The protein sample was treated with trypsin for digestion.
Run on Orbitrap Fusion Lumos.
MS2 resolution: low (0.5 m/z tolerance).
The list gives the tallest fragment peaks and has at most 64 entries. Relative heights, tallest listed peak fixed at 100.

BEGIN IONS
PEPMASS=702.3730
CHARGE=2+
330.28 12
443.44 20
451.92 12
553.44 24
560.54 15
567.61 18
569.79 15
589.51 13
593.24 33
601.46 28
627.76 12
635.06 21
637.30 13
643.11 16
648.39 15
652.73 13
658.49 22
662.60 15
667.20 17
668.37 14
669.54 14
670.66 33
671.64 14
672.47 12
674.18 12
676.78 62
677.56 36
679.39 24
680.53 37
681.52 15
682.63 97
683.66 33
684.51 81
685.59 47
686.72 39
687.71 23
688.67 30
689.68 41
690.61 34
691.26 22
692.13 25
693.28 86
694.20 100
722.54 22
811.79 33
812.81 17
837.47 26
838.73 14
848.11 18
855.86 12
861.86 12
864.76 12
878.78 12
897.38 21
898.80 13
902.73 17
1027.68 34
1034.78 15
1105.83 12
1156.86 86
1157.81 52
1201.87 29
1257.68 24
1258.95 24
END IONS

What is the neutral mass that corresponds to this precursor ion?
It is 1402.731 Da, since (m/z − 1.00728) × 2 gives that value.

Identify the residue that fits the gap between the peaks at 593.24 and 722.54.
The distance between the peaks is 129.30, which fits the residue mass of glutamate (E), 129.04.

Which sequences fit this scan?
RLILADESEETK (almost certain, 98%)

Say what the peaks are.
b5 (567.61), y5 (593.24), b6 (682.63), b6 iso1 (683.66), parent-H2O++ (693.28), y6 (722.54), b7 (811.79), b7 iso1 (812.81), y7 (837.47), b8 (898.80), b9 (1027.68), b10 (1156.86), b10 iso1 (1157.81), b11 (1257.68)